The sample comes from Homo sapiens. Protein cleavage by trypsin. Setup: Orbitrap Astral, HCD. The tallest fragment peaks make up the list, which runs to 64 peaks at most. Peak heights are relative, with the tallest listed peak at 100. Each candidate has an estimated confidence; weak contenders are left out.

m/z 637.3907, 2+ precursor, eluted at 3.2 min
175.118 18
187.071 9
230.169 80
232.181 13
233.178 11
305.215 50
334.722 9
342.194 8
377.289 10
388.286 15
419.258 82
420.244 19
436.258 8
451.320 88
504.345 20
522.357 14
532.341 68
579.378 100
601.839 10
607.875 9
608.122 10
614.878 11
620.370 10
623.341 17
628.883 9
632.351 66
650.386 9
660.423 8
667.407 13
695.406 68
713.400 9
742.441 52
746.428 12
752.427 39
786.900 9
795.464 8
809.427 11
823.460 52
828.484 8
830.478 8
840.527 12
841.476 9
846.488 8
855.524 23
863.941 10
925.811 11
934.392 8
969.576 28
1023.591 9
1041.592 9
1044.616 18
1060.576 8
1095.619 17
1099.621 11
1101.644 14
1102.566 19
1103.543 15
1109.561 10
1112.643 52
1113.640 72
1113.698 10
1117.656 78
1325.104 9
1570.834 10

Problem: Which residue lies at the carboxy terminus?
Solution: It is lysine (K).

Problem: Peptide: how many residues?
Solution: Residue count: 7.

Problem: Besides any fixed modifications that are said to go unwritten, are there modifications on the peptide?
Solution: Yes; a TMTpro tag on the N-terminus and a TMTpro tag on K7.

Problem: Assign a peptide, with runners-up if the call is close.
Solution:
* [+304.2071]-GAVYGAK[+304.2071] (85%)

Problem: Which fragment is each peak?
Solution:
305.215 cleaved tag
451.320 y1
504.345 a3
522.357 y2
532.341 b3
579.378 y3
628.883 precursor-NH3 2+
667.407 a4
695.406 b4
742.441 y4
752.427 b5
795.464 a6
823.460 b6